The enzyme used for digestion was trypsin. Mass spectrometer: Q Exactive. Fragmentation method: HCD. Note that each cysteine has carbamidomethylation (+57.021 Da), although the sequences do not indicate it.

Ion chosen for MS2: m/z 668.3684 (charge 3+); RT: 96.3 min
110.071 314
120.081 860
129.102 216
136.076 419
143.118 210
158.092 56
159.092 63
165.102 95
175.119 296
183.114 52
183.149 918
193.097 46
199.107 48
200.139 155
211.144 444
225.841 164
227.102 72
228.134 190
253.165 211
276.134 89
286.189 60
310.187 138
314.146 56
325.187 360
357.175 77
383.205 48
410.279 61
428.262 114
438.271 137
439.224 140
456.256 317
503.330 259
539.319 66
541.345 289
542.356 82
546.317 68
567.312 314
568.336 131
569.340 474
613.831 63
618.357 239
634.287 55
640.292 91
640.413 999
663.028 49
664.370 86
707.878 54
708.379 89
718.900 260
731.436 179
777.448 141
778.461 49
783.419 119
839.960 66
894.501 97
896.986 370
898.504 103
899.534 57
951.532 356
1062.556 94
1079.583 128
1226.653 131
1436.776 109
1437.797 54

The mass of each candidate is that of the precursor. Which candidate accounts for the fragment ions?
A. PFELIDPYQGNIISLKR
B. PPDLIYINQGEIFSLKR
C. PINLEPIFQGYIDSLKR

Option: C; peptide: PINLEPIFQGYIDSLKR.

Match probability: 99%
Peaks accounted for: 183.149 = a(2); 120.081 = F immonium; 211.144 = b(2); 136.076 = Y immonium; 896.986 = y(15)++; 325.187 = b(3); 951.532 = y(8); 567.312 = b(5); 175.119 = y(1); 718.900 = y(12)++; 503.330 = y(4); 618.357 = y(5); 228.134 = int(IN); 731.436 = y(6); 200.139 = y(3)-NH3++; 777.448 = b(7); 438.271 = b(4); 1226.653 = y(10); 1079.583 = y(9); 783.419 = y(13)++; 1436.776 = y(12); 894.501 = y(7); 1062.556 = y(9)-NH3; 276.134 = int(FQ); 664.370 = b(6); 357.175 = int(NLE); 227.102 = int(EP); 839.960 = y(14)++; 539.319 = a(5); 613.831 = y(10)++; 410.279 = a(4); 286.189 = y(2)-NH3; 158.092 = y(1)-NH3; 199.107 = int(EP-CO)